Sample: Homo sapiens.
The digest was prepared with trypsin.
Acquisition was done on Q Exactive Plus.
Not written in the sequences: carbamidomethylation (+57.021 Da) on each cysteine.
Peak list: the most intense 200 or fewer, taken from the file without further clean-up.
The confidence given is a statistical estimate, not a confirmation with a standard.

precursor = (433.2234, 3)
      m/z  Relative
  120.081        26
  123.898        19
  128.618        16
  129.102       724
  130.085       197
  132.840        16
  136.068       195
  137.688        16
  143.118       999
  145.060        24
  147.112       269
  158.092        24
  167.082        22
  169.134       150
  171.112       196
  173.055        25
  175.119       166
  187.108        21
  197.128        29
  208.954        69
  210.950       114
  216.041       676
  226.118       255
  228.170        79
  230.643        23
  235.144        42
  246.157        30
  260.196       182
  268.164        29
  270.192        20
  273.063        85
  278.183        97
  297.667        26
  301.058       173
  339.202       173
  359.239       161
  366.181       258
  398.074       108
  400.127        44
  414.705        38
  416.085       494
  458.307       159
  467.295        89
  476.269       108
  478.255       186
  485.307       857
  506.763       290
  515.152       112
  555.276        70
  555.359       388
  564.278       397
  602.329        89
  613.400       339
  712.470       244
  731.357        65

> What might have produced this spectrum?
AVDGY[+79.9663]VKPQIK
P(correct): 99%

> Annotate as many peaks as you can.
129.102: y_1-18, 130.085: y_1-17, 143.118: a_2, 145.060: internal DG-28, 147.112: y_1, 171.112: b_2, 173.055: internal DG, 216.041: immonium Y(ph), 226.118: internal PQ, 228.170: internal VK, 260.196: y_2, 273.063: internal GY[+79.9663]-28, 301.058: internal GY[+79.9663], 339.202: internal PQI, 400.127: internal GY[+79.9663]V, 416.085: internal DGY[+79.9663], 467.295: y_4-18, 478.255: y_7^2, 485.307: y_4, 506.763: y_8^2, 515.152: internal VDGY[+79.9663], 555.276: y_9-18^2, 564.278: y_9^2, 613.400: y_5, 712.470: y_6

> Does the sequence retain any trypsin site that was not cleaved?
None present.